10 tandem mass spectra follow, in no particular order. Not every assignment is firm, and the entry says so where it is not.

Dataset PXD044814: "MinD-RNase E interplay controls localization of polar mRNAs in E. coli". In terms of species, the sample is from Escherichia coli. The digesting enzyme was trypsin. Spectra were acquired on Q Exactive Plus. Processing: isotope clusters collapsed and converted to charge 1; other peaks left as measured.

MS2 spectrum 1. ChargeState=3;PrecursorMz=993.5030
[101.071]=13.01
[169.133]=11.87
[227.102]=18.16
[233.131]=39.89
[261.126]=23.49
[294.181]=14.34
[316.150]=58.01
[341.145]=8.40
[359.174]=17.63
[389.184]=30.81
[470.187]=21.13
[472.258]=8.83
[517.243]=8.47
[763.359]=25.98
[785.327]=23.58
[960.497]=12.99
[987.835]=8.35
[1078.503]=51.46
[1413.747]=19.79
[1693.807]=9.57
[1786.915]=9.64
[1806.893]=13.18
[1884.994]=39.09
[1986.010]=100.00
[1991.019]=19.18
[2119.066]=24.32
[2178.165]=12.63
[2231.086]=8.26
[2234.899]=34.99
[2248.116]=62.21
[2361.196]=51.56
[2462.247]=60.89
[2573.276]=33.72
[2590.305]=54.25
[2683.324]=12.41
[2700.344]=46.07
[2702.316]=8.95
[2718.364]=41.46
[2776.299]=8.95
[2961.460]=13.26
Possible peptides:
  M[Oxidation]LQQTIEQALLEQGRITEKTNQNFE (confidence 90%)
Peak annotations:
1693.81  y14
1806.89  y15
960.50  y16^2+
1991.02  y17
2119.07  y18
2248.12  y19
2361.20  y20
2462.25  y21
2590.31  y22
2718.36  y23
261.13  b2
389.18  b3
517.24  b4
2231.09  y19-NH3
2573.28  y22-NH3
2700.34  y23-H2O
233.13  a2
101.07  immonium Q

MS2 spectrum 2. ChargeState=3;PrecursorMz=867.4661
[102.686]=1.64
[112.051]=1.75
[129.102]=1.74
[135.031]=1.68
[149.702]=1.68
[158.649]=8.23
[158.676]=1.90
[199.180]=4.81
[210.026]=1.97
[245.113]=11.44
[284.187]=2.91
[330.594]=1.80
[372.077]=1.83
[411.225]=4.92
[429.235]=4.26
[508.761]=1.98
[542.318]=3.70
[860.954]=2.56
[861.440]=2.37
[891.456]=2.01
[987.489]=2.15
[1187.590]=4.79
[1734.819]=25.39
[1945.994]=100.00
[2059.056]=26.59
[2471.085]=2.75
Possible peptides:
  LIDSIIPEPLGGAHRNPEAMAASLK (confidence 60%)
Peak annotations:
1945.99  y19
2059.06  y20
429.24  b4
542.32  b5
129.10  y1-H2O
411.23  b4-H2O
199.18  a2

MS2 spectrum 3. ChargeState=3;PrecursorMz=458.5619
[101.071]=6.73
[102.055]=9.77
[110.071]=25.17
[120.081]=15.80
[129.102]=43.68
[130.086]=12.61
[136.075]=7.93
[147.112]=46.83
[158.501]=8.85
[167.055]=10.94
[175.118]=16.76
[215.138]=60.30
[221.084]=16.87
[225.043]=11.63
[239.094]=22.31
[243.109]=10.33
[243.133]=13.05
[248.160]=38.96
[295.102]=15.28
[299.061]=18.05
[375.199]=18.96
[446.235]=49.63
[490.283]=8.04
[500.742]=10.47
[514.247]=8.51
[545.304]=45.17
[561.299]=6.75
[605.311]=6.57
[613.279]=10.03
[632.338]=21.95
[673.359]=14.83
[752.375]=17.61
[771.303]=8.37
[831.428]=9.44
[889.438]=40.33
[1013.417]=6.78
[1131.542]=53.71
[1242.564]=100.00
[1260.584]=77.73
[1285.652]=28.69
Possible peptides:
  LENQHFDEITK (confidence 99%)
Peak annotations:
147.11  y1
248.16  y2
490.28  y4
605.31  y5
752.38  y6
889.44  y7
1131.54  y9
1260.58  y10
243.13  b2
1013.42  b8
129.10  y1-H2O
130.09  y1-NH3
500.74  y8-NH3^2+
1242.56  y10-H2O
215.14  a2
243.11  internal NQ
101.07  immonium Q
102.06  immonium E
110.07  immonium H
120.08  immonium F

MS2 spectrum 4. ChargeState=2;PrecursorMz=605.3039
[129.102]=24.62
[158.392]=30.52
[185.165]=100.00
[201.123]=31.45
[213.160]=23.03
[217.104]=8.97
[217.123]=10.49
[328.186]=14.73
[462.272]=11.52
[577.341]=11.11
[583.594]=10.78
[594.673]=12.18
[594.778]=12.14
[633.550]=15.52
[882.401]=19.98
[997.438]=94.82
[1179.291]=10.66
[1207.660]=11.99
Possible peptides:
  VIDLM[Oxidation]C[Carbamidomethyl]PFAK (confidence 90%)
Peak annotations:
462.27  y4
997.44  y8
213.16  b2
328.19  b3
129.10  y1-H2O
201.12  y2-NH3
185.17  a2

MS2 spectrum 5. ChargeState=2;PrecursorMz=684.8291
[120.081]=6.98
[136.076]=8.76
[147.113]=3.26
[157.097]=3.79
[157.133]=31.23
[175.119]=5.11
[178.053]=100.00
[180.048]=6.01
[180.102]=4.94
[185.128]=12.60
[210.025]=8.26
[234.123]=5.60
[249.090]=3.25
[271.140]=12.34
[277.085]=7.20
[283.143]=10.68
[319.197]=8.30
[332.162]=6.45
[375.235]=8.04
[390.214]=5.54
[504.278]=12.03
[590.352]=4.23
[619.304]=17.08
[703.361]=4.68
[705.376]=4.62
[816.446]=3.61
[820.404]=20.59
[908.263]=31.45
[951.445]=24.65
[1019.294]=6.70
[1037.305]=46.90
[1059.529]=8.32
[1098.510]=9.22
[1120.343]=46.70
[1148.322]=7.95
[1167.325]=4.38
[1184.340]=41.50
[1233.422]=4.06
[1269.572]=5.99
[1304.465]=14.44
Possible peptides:
  VGNFMDDSAITAK (confidence 99%)
Peak annotations:
147.11  y1
319.20  y3
590.35  y6
705.38  y7
820.40  y8
951.45  y9
1098.51  y10
1269.57  y12
157.10  b2
271.14  b3
120.08  immonium F

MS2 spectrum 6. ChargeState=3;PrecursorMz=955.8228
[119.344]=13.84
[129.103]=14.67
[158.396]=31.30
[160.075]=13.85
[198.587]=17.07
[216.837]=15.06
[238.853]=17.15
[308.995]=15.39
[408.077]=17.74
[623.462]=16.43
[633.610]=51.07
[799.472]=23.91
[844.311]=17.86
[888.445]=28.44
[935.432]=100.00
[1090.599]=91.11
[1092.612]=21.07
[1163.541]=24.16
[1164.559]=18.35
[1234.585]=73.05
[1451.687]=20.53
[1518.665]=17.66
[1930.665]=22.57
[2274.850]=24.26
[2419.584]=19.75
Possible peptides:
  AMLKELIYQPTLTEADLSDEQTVTR (confidence 60%)
Peak annotations:
935.43  y8
1163.54  y10
1234.59  y11
888.45  y16^2+
799.47  b7
1090.60  b9

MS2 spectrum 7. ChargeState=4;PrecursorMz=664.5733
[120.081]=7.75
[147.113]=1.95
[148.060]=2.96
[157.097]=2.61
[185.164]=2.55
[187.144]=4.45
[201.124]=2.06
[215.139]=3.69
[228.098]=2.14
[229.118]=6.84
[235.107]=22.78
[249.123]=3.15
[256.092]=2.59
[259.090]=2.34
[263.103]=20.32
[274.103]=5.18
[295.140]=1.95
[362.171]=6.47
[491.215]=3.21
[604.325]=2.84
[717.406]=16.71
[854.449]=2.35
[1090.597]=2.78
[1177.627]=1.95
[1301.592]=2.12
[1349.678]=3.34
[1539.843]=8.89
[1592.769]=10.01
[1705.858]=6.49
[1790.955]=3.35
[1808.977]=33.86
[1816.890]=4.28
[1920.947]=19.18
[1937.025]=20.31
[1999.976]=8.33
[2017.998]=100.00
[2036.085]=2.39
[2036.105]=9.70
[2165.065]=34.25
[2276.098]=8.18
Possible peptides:
  DFVEFPSQINEHWATHPQVFAR (confidence 90%)
Peak annotations:
717.41  y6
1349.68  y11
1592.77  y13
1705.86  y14
1920.95  y16
2018.00  y17
2165.07  y18
263.10  b2
362.17  b3
491.22  b4
1816.89  y15-NH3
1999.98  y17-H2O
2276.10  y19-H2O
235.11  a2
201.12  internal VE-CO
229.12  internal VE
120.08  immonium F

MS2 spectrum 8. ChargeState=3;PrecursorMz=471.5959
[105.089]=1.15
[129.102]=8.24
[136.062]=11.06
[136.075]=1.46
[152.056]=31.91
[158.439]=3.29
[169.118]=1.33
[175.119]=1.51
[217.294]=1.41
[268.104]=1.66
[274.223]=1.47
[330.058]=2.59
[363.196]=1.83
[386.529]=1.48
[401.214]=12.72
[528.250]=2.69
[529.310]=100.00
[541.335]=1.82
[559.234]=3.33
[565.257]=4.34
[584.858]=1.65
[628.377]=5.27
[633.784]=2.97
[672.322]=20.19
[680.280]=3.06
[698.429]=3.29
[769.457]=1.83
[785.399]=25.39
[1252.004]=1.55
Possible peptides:
  DEKGELLVPERK (confidence 90%)
Peak annotations:
529.31  y4
628.38  y5
584.86  y10^2+
559.23  b5
672.32  b6
785.40  b7
129.10  y1-H2O

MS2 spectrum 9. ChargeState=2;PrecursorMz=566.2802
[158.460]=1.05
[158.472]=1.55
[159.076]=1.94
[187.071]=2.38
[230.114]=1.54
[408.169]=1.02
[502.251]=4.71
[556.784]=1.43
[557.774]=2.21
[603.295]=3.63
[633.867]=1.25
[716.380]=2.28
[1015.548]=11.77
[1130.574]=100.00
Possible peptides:
  GETQLTPEEK (confidence 90%)
Peak annotations:
502.25  y4
603.30  y5
716.38  y6
187.07  b2
159.08  a2
557.77  precursor-NH3^2+

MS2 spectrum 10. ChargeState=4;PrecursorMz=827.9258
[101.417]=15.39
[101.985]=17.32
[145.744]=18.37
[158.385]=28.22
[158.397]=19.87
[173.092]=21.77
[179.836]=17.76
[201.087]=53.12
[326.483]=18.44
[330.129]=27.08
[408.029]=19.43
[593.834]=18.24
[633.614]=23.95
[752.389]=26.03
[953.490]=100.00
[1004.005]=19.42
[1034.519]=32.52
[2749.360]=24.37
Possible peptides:
  AEEIVASNPEKYLLLQQFSNPANPEIHEK (confidence 60%)
Peak annotations:
752.39  y6
1034.52  y9
201.09  b2
330.13  b3
2749.36  y24-H2O
173.09  a2